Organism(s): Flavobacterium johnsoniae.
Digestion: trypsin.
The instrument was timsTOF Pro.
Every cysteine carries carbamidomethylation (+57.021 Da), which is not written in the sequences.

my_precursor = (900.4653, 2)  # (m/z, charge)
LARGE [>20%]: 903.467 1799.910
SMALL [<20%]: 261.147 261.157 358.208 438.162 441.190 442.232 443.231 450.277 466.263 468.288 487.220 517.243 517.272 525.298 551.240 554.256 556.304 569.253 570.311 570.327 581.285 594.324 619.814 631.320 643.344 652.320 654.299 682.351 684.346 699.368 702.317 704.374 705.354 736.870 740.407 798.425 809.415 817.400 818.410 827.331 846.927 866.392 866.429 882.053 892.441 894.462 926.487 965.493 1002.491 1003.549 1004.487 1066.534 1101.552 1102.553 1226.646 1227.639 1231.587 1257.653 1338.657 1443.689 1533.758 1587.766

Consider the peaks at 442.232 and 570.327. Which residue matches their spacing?
Peak-to-peak difference 128.095; matches lysine (K), residue mass 128.095.

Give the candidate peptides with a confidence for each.
LVDNKEVNAWCLPGGK (confidence 0.99)

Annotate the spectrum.
y3 (261.157); y4 (358.208); b4 (442.232); b5 (570.327); y6 (631.320); b6-NH3 (682.351); b6 (699.368); y13++ (736.870); b7 (798.425); y7 (817.400); b15-H2O++ (818.410); b8-H2O (894.462); b9-H2O (965.493); y9 (1002.491); y10 (1101.552); y10 iso1 (1102.553); y14 (1587.766); parent (1799.910)

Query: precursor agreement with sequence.
The calculated m/z is 900.4591, so the error is +6.9 ppm.

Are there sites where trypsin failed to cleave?
No cut occurred after K5, so the count is 1.

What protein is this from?
Peptidase family M48 (SAMN05444388_115108, A0A1M5V2M0), residues 96 to 111.

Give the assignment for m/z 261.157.
m/z 261.157 is due to y3, that is, the last 3 residues (GGK), charge 1+.